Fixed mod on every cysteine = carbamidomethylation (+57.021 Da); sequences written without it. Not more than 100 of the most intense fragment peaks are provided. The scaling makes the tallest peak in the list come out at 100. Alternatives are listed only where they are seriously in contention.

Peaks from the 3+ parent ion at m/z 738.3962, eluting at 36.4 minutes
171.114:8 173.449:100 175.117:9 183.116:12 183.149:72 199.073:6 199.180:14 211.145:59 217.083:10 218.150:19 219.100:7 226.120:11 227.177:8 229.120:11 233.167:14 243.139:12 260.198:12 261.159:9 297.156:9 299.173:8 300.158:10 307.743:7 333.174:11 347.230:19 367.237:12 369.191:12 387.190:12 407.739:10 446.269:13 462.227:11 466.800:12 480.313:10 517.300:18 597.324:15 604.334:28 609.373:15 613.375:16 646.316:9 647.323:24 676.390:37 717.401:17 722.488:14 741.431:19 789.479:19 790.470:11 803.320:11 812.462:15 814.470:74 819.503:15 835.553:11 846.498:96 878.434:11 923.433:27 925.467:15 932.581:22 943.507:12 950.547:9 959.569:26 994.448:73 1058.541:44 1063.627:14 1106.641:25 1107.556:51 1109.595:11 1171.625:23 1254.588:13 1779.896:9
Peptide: KTEASEYGGAIFLGLSELSLK
Confidence in the match: 90%
Elemental formula: C100H161N23O33
Precursor mass error: +1.8 ppm
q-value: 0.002
Source protein: Phosphate acyltransferase (plsX, Q8RGX8)
Neutral mass: 2212.167 Da
Order taken from the database: K1-E6, Y7-A10, S16-L18, L20-K21
Interpreted peaks: 260.198 (y2) | 299.173 (internal GGAI) | 347.230 (y3) | 387.190 (internal GLSE) | 646.316 (b6) | 676.390 (y6) | 789.479 (y7) | 846.498 (y8) | 925.467 (b18-NH3^2) | 959.569 (y9) | 994.448 (b10) | 1106.641 (y10) | 1254.588 (b12)

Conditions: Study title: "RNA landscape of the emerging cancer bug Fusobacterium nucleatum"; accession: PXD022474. Organism: Fusobacterium nucleatum subsp. nucleatum ATCC 23726. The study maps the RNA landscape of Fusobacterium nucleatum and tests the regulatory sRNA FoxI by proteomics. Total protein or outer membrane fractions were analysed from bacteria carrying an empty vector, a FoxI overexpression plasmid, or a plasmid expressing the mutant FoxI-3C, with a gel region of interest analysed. Recorded for this sample: strain: ATCC 23726. Protease for the digest: trypsin. Measured on Orbitrap Fusion (HCD).